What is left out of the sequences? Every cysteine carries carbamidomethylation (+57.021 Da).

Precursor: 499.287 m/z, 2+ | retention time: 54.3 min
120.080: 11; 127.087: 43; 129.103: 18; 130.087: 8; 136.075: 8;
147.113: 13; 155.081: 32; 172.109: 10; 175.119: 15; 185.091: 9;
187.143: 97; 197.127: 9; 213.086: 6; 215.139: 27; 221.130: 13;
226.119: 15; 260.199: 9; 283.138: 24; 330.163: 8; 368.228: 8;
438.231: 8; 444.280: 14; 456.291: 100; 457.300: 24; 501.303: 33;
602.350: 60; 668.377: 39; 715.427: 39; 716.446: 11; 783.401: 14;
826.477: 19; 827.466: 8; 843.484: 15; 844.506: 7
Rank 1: GPQITGPSLK (prob. 99%)
Modifications: none; Theoretical neutral mass: 996.5604 Da; Intensity explained: 42%; Cleavages seen: 7 of 9; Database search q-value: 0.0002; Observed mass: 996.559 Da; Residues the ladder does not order: G1-P2, P7-S8
Explained peaks: a2 (127.087), y1-H2O (129.103), y1-NH3 (130.087), y1 (147.113), b2 (155.081), y2 (260.199), b3 (283.138), y4 (444.280), y5 (501.303), y6 (602.350), y7 (715.427), y8-NH3 (826.477), y8 (843.484)

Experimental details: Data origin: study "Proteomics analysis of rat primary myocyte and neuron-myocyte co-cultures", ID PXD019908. The sample under study is from Rattus norvegicus. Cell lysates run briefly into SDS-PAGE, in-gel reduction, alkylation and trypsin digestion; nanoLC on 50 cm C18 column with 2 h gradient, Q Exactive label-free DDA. The enzyme used for digestion was trypsin. Acquisition instrument: Q Exactive.